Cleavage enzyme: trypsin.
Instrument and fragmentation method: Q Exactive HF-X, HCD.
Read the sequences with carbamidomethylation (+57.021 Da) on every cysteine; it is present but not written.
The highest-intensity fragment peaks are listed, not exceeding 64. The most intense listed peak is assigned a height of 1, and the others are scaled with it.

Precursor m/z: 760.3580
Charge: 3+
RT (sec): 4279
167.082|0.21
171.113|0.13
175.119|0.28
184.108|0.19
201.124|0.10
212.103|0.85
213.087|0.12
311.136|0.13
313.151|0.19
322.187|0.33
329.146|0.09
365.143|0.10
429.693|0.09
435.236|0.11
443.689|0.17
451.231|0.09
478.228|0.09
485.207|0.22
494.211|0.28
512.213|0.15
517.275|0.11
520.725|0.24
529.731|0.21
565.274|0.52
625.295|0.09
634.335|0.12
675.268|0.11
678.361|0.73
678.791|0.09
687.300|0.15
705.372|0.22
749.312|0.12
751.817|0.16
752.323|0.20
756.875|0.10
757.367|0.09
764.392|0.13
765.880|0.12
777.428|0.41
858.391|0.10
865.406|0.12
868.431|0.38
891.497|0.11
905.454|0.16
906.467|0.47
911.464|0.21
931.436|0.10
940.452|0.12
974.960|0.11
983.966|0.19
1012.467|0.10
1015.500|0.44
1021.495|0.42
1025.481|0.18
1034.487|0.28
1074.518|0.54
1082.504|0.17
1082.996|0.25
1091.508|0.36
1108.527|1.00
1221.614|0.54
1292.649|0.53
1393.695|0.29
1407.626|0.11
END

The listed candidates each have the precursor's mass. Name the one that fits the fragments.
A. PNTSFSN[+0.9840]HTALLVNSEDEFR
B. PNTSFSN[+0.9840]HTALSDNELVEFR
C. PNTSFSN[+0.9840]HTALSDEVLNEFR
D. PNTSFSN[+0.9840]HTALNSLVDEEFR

Pick C, PNTSFSN[+0.9840]HTALSDEVLNEFR.

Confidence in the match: fairly confident, 95%
What each peak is: 1108.527 y9 | 212.103 b2 | 678.361 y5 | 1221.614 y10 | 1292.649 y11 | 565.274 y4 | 906.467 y7 | 1021.495 y8 | 777.428 y6 | 1091.508 y19²⁺ | 322.187 y2 | 1393.695 y12 | 175.119 y1 | 1034.487 y18²⁺ | 494.211 b9²⁺ | 1082.996 y19-NH3²⁺ | 520.725 b10-H2O²⁺ | 485.207 b9-H2O²⁺ | 529.731 b10²⁺ | 752.323 b14²⁺ 13C | 313.151 b3 | 184.108 a2 | 983.966 y17²⁺ | 1025.481 y18-H2O²⁺ | 1082.504 y19-H2O²⁺ | 443.689 b8²⁺ | 751.817 b14²⁺ | 687.300 b13²⁺ | 749.312 b7 | 765.880 y13²⁺ | 940.452 y16²⁺ | 974.960 y17-H2O²⁺ | 201.124 internal-LS | 858.391 y15-NH3²⁺ | 756.875 y13-H2O²⁺ | 931.436 y16-H2O²⁺ | 451.231 y3 | 678.791 b13-NH3²⁺ | 757.367 y13-NH3²⁺